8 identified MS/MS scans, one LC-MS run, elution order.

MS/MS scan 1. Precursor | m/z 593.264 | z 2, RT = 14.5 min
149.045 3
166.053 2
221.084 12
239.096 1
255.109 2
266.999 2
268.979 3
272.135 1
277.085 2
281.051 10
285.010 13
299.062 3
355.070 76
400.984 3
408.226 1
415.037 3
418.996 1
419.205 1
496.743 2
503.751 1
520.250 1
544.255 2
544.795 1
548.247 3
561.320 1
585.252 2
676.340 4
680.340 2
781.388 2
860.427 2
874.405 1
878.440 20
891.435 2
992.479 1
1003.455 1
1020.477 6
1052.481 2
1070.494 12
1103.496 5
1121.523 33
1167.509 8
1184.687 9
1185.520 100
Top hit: DRFEKTNEM[+15.9949]
How sure: 90%
Other candidates: nothing close
Formula: C48H76N14O19S
Calculated mass: 1184.5132 Da
Intensity explained: 39%
Bonds covered: 7 of 8
From protein: KxDL motif-containing protein 1 (KXD1, Q9BQD3)
Protein positions: 36-44
Organism: Homo sapiens
Peak labels:
prec 1185.520
y8 1070.494
b8 1020.477
b5 676.340
b4 548.247
b7 891.435
y1 166.053
y8-H2O 1052.481
b2-NH3 255.109
y2-H2O 277.085
a8 992.479
a4 520.250
b3 419.205
b7-NH3 874.405
b2 272.135
b8-NH3 1003.455

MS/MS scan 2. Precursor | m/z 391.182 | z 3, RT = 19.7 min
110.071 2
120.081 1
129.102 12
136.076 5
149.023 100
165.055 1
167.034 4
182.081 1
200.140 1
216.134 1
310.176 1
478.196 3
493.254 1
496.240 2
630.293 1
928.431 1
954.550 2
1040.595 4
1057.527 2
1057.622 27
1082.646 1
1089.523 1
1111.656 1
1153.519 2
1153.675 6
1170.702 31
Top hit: SKM[+15.9949]DPTDAKY
How sure: 90%
Other candidates: nothing close
Formula: C49H78N12O19S
Calculated mass: 1170.5227 Da
Intensity explained: 6%
Bonds covered: 5 of 9
From protein: Hsp90 co-chaperone Cdc37 (CDC37, Q16543)
Protein positions: 322-331
Organism: Homo sapiens
Peak labels:
imm Y 136.076
b4 478.196
y4 496.240
y2 310.176
y1 182.081
b2 216.134

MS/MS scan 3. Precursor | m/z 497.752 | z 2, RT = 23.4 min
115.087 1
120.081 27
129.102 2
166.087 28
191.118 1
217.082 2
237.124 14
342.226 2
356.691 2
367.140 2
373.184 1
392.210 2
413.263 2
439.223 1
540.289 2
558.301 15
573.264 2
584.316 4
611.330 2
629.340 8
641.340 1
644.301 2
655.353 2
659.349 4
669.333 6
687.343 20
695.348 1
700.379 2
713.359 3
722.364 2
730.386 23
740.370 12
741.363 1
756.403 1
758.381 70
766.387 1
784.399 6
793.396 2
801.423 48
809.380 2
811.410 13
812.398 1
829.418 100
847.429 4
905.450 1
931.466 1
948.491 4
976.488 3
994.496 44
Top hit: GKRTDEAAF
How sure: 99%
Other candidates: nothing close
Formula: C42H67N13O15
Calculated mass: 993.4880 Da
Intensity explained: 86%
Bonds covered: 6 of 8
From protein: Protein S100-A4 (S100A4, P26447)
Protein positions: 47-55
Organism: Homo sapiens
Peak labels:
b8 829.418
b7 758.381
a8 801.423
prec 994.496
y1 166.087
imm F 120.081
a7 730.386
b6 687.343
b5 558.301
y2 237.124
b8-H2O 811.410
b7-H2O 740.370
b6-H2O 669.333
a6 659.349
y7 809.380
b3 342.226
int TD 217.082
b5-H2O 540.289
b8-NH3 812.398
int RTD 373.184

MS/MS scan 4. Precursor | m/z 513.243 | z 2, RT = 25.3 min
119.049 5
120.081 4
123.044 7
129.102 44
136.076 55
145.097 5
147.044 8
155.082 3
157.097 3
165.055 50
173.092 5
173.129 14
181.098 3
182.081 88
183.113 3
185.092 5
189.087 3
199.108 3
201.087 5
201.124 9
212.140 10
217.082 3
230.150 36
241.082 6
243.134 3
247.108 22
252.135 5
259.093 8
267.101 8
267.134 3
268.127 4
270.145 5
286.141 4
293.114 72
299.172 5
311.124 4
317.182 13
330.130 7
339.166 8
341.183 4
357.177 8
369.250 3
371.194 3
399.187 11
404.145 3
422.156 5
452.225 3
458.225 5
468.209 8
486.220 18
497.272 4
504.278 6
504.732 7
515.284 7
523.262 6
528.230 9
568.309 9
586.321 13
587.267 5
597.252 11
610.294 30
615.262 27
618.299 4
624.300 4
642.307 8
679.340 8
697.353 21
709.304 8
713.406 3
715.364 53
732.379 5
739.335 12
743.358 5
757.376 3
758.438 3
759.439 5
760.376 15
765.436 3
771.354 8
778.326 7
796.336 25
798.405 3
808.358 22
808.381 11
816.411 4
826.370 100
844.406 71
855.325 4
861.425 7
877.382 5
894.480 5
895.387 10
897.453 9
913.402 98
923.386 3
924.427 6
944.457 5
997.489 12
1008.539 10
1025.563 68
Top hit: TKSPTAEEY
How sure: 99%
Other candidates: nothing close
Formula: C44H68N10O18
Calculated mass: 1024.4713 Da
Intensity explained: 41%
Bonds covered: 7 of 8
From protein: Adhesion G protein-coupled receptor F5 (ADGRF5, Q8IZF2)
Protein positions: 55-63
Organism: Homo sapiens
Peak labels:
y1 182.081
y2-H2O 293.114
b8 844.406
imm Y 136.076
b7 715.364
b2 230.150
y7 796.336
b7-H2O 697.353
b6 586.321
b3 317.182
int PTAE 399.187
b2-H2O 212.140
b6-H2O 568.309
int PTAEE 528.230
int SPTA 357.177
y6 709.304
b5 515.284
prec-NH3²⁺ 504.732
y7-H2O 778.326
int AEE 330.130
y8 924.427
y3-H2O 422.156
int PTA 270.145
b3-H2O 299.172
int PTA-H2O 252.135
y2 311.124
a8 816.411
int SPT-H2O 268.127
int SPT 286.141
b5-H2O 497.272
b4-NH3²⁺ 199.108
Another precursor seems to contribute: ISSESARNY, 2+, precursor 513.75. Ions: b2 201.124, y3 452.225, y4 523.262, y5 610.294, y6 739.335, y7 826.370, y8 913.402

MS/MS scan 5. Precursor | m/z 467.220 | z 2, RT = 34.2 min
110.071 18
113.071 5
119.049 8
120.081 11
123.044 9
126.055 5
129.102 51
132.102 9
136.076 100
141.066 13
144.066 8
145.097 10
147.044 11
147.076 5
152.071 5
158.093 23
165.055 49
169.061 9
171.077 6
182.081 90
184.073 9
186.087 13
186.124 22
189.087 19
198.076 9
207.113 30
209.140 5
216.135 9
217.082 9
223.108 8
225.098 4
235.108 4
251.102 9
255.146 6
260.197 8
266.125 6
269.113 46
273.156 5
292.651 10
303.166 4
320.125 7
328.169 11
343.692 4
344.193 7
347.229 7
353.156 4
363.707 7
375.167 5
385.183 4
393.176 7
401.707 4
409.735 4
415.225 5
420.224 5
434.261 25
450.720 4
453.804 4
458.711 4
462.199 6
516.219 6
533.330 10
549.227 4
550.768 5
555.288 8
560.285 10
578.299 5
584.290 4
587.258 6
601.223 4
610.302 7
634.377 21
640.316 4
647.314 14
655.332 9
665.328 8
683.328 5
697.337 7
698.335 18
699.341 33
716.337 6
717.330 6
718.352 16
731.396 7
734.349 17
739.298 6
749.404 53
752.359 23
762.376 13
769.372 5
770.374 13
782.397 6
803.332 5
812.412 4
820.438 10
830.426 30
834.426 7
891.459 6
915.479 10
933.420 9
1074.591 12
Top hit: GKSFGTSSY
How sure: 99%
Other candidates: nothing close
Formula: C41H60N10O15
Calculated mass: 932.4240 Da
Intensity explained: 30%
Bonds covered: 6 of 8
From protein: Zinc finger protein 891 (ZNF891, A8MT65)
Protein positions: 410-418
Organism: Homo sapiens
Peak labels:
imm Y 136.076
y1 182.081
y2 269.113
b8 752.359
b2 186.124
b8-H2O 734.349
b7-H2O 647.314
imm F 120.081
b6-H2O 560.285
y2-H2O 251.102
b7 665.328
int SFGT 393.176
b3-H2O 255.146
b6 578.299
b4 420.224
b3 273.156
prec-NH3²⁺ 458.711
Another precursor seems to contribute: NADTVSSKL, 2+, precursor 467.75. Ions: y1 132.102, b2 186.087, y2 260.197, y3 347.229, y4 434.261, y5 533.330, y6 634.377, y7 749.404, y8 820.438

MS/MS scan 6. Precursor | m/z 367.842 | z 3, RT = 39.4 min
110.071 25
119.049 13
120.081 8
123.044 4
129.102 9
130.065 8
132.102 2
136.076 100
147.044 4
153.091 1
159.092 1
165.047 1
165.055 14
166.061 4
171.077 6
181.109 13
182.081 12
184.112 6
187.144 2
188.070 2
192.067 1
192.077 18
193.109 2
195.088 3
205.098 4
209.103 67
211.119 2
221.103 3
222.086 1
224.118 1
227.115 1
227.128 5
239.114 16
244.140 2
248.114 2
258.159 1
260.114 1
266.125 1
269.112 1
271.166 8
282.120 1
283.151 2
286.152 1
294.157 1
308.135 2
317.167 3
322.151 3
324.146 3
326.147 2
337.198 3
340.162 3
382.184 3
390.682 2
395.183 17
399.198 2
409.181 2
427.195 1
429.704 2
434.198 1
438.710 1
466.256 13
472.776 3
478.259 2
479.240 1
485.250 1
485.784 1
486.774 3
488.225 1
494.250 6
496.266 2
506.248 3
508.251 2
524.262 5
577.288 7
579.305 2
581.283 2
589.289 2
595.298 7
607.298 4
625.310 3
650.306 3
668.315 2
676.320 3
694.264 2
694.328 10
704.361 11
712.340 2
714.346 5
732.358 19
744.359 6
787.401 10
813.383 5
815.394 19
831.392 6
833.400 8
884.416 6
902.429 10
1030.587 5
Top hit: AHWVTHTSY
How sure: 99%
Other candidates: nothing close
Formula: C51H68N14O14
Calculated mass: 1100.5039 Da
Intensity explained: 60%
Bonds covered: 7 of 8
From protein: Replication termination factor 2 (RTF2, Q9BY42)
Protein positions: 296-304
Organism: Homo sapiens
Peak labels:
imm Y 136.076
b2 209.103
imm H 110.071
b6 732.358
b7-H2O 815.394
b3 395.183
int TH 239.114
a2 181.109
a4 466.256
y1 182.081
a6 704.361
b8-H2O 902.429
b7 833.400
b5 595.298
b5-H2O 577.288
b4 494.250
int HWVT 524.262
b6-H2O 714.346
int THT-H2O 322.151
int HW 324.146
int TH-H2O 221.103
int THT 340.162
int TH-CO 211.119
int HTS 326.147
int HTS-H2O 308.135
imm W 159.092
int THTS 427.195
y2 269.112
int WV 286.152
int WV-CO 258.159

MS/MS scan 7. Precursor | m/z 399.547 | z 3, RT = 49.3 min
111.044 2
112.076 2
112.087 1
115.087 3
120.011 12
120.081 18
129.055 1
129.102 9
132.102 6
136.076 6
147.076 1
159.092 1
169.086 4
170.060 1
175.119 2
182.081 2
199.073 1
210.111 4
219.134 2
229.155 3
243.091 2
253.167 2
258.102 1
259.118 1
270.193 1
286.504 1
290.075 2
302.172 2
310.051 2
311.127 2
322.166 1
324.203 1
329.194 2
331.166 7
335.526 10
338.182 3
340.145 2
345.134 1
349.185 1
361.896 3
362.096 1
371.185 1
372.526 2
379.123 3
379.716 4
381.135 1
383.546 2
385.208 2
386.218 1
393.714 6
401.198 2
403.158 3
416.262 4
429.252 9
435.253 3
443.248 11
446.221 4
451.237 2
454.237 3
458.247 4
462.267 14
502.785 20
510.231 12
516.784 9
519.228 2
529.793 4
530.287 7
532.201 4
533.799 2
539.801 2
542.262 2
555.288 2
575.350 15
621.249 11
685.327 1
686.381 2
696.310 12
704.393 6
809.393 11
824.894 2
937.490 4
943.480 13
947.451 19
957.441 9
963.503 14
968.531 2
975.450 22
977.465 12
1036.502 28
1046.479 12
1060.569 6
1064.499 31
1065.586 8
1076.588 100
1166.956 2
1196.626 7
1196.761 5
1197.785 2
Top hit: MKKLWGDRY
How sure: 90%
Other candidates: nothing close
Formula: C55H85N15O13S
Calculated mass: 1195.6172 Da
Intensity explained: 11%
Bonds covered: 7 of 8
From protein: Elongation factor 2 (EEF2, P13639)
Protein positions: 257-265
Organism: Homo sapiens
Peak labels:
y5 696.310
y4 510.231
y6 809.393
y8 1065.586
prec 1196.626
imm Y 136.076
y7 937.490
y2 338.182
y1 182.081
y5-NH3²⁺ 340.145
imm R-NH3 112.087
imm W 159.092

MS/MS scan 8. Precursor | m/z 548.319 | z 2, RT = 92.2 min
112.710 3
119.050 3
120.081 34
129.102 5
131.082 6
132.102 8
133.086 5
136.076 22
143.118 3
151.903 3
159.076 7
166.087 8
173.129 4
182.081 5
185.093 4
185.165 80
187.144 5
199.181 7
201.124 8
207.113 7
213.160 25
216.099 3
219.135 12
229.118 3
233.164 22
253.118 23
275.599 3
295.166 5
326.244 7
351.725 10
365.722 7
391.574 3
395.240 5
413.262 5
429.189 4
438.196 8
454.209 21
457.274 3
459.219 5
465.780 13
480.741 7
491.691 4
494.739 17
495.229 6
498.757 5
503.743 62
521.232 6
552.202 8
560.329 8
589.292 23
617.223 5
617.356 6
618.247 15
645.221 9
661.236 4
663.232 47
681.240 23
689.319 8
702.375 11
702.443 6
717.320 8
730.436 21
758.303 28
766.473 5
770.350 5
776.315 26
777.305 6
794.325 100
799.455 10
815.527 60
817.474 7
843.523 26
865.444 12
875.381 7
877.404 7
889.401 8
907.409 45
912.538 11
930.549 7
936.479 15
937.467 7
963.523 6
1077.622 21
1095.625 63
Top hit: RKQFGLLSF
How sure: 90%
Other candidates: nothing close
Formula: C52H82N14O12
Calculated mass: 1094.6237 Da
Intensity explained: 25%
Bonds covered: 6 of 8
From protein: STEAP1 protein (STEAP1, Q9UHE8)
Protein positions: 161-169
Organism: Homo sapiens
Peak labels:
prec 1095.625
a7 815.527
imm F 120.081
b7 843.523
y2 253.118
b6 730.436
b8²⁺ 465.780
b8-H2O 912.538
y1 166.087
b4 560.329
b6²⁺ 365.722
b8 930.549
a6 702.443
b5 617.356
b3 413.262

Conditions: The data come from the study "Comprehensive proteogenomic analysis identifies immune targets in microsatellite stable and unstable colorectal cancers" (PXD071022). This one is from Homo sapiens. Recorded for this sample: material: primary tumor tissue (colon); clinical group: colorectal adenocarcinoma; extract: HLA class I peptides (W6/32 immunoprecipitation). These are peptides measured without any protease digest. Spectra were acquired on Orbitrap Ascend.